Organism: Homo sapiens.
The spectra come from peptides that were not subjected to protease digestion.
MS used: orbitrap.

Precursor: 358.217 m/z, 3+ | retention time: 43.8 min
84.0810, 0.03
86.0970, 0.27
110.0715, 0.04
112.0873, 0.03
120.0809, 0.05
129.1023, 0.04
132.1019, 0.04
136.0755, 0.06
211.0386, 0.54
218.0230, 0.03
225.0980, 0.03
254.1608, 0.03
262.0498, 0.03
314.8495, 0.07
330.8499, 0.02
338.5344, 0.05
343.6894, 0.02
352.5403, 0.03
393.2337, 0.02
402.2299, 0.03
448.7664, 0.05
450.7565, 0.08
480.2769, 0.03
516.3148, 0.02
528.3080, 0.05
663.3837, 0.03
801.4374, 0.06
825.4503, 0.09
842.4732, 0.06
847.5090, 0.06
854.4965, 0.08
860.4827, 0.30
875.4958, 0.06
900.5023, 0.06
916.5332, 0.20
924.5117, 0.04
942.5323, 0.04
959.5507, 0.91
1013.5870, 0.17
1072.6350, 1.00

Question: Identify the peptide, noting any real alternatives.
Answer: RPRFERVL - 0.99

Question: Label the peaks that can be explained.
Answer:
86.0970: immonium L/I
112.0873: immonium R-17
120.0809: immonium F
132.1019: y1
254.1608: b2
343.6894: b5(2+)
352.5403: precursor-17(3+)
393.2337: b3-17
516.3148: y4
663.3837: y5
825.4503: b6-17
842.4732: b6
916.5332: y7
924.5117: b7-17
1072.6350: precursor

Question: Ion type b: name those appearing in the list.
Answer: b2, b5 and b6.

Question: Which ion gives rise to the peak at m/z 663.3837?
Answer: The m/z 663.3837 peak is y5, meaning the last 5 residues (FERVL), charge 1+.